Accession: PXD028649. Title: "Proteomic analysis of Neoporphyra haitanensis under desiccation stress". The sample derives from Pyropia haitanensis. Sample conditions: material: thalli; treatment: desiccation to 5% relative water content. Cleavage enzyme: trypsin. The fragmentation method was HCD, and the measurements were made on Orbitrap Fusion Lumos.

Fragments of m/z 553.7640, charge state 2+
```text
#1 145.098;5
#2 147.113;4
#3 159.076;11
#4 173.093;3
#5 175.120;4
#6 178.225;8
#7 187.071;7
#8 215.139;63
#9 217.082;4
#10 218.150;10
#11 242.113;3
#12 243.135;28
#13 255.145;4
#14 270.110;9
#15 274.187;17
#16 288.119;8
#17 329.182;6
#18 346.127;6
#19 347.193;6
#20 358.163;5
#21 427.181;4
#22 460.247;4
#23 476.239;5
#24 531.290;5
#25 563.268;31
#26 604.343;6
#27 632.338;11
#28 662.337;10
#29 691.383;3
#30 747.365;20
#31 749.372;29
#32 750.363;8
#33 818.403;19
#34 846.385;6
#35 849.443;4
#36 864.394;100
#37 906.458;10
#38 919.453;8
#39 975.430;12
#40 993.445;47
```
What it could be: {"LEDSVSEEAK": "99%"}
Modifications: none; Molecular formula: C45H75N11O21; Calculated monoisotopic mass: 1105.5139 Da; Mass error: -0.4 ppm; Intensity explained: 68%; Bond coverage: 9 of 9; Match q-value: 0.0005; From protein: Uncharacterized protein (I4F81_002438, A0ACC3BPD0); Position in protein: 58-67; Measured neutral mass: 1105.513 Da; Residues whose order the peaks leave open: none
What each peak is: 147.113 = y_1; 215.139 = a_2; 217.082 = int. SE; 218.150 = y_2; 243.135 = b_2; 329.182 = y_3-H2O; 346.127 = int. SEE; 347.193 = y_3; 358.163 = b_3; 427.181 = b_4-H2O; 476.239 = y_4; 563.268 = y_5; 662.337 = y_6; 749.372 = y_7; 846.385 = y_8-H2O; 864.394 = y_8; 975.430 = y_9-H2O; 993.445 = y_9